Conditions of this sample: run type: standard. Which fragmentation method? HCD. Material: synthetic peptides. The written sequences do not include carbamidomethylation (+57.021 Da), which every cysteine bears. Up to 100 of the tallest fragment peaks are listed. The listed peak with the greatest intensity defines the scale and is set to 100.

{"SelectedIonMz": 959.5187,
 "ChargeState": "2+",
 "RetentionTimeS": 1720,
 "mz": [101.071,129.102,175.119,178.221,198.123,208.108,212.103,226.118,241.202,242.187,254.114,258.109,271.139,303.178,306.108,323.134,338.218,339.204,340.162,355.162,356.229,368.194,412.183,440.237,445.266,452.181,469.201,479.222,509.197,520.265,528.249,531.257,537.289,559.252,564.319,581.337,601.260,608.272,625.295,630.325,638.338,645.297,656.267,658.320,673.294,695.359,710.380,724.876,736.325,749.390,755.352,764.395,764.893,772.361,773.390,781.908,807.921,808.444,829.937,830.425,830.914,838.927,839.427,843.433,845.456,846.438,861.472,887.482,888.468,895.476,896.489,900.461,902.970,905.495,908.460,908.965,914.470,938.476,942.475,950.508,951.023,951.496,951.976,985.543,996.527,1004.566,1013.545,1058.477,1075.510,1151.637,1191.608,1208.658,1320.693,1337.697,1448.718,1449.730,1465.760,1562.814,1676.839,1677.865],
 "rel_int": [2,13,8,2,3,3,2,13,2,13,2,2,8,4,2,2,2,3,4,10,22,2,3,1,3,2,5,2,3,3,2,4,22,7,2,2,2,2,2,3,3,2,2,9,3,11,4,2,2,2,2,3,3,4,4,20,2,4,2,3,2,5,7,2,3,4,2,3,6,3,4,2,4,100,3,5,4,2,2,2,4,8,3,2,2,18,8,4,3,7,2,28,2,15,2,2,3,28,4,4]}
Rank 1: LKNPQEGFVPLGTPHQR - 99%
Mods: none
Molecular formula: C86H136N26O24
Monoisotopic mass: 1917.0221 Da
Precursor error: +0.4 ppm
Intensity explained: 74%
Bonds covered: 16 of 16
Observed mass: 1917.023 Da
Fragment annotation: 175.119 = y1; 303.178 = y2; 440.237 = y3; 537.289 = y4; 638.338 = y5; 695.359 = y6; 808.444 = y7; 905.495 = y8; 1004.566 = y9; 1151.637 = y10; 1208.658 = y11; 1337.697 = y12; 1465.760 = y13; 1562.814 = y14; 781.908 = y14++; 1676.839 = y15; 838.927 = y15++; 902.970 = y16++; 242.187 = b2; 356.229 = b3; 581.337 = b5; 710.380 = b6; 914.470 = b8; 1013.545 = b9; 520.265 = y4-NH3; 887.482 = y8-H2O; 888.468 = y8-NH3; 1448.718 = y13-NH3; 724.876 = y13-NH3++; 773.390 = y14-NH3++; 830.425 = y15-NH3++; 338.218 = b3-H2O; 339.204 = b3-NH3; 564.319 = b5-NH3; 749.390 = b7-H2O; 996.527 = b9-NH3; 985.543 = a9; 950.508 = p-H2O++; 198.123 = internal PQ-CO; 212.103 = internal NP; 226.118 = internal PQ; 258.109 = internal QE; 340.162 = internal NPQ; 355.162 = internal PQE; 412.183 = internal PQEG; 559.252 = internal PQEGF; 658.320 = internal PQEGFV; 101.071 = imm. Q; 839.427 = y15++ isotope; 1449.730 = y13-NH3 isotope